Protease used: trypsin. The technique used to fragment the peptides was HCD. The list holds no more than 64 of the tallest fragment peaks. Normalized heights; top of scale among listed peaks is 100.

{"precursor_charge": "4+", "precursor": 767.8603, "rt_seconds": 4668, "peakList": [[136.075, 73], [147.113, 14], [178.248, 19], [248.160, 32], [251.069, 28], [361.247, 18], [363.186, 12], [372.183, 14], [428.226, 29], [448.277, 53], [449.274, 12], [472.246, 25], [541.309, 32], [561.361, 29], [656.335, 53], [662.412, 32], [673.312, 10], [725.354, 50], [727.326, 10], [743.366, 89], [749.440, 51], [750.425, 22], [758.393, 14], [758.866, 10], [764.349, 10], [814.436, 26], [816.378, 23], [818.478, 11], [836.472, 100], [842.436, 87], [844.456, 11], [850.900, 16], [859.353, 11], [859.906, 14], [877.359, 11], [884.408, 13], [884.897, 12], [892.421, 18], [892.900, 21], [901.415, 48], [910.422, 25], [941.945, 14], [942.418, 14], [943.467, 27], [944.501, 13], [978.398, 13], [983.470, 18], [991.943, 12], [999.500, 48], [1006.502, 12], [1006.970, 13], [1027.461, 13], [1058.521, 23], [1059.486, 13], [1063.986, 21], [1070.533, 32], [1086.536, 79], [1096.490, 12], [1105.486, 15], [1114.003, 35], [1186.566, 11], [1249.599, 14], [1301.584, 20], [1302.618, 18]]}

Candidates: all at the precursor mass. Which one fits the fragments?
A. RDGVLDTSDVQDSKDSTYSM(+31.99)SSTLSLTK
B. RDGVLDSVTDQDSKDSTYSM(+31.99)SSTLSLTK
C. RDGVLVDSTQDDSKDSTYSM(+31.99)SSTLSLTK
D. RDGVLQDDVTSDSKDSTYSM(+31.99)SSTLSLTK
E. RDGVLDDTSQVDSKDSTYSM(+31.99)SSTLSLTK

RDGVLDSVTDQDSKDSTYSM(+31.99)SSTLSLTK, option B.

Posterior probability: 90%
Ion assignments: 836.472 y8 | 743.366 b7 | 842.436 b8 | 1086.536 y10 | 136.075 immonium Y | 448.277 y4 | 656.335 b6 | 749.440 y7 | 725.354 b7-H2O | 901.415 b17-H2O 2+ | 999.500 y9 | 1114.003 y20 2+ | 541.309 b5 | 248.160 y2 | 662.412 y6 | 561.361 y5 | 428.226 b4 | 251.069 int(SM(+31.99)) | 943.467 b9 | 814.436 a8 | 472.246 b9 2+ | 910.422 b17 2+ | 816.378 b15 2+ | 1058.521 b10 | 1301.584 b12 | 361.247 y3 | 850.900 b16-H2O 2+ | 1105.486 y20-NH3 2+ | 1249.599 y11 | 372.183 b7 2+ | 147.113 y1 | 859.906 b16 2+ | 941.945 y17 2+ | 884.408 y16 2+ | 991.943 b18 2+ | 363.186 b7-H2O 2+ | 1186.566 b11 | 758.866 b14 2+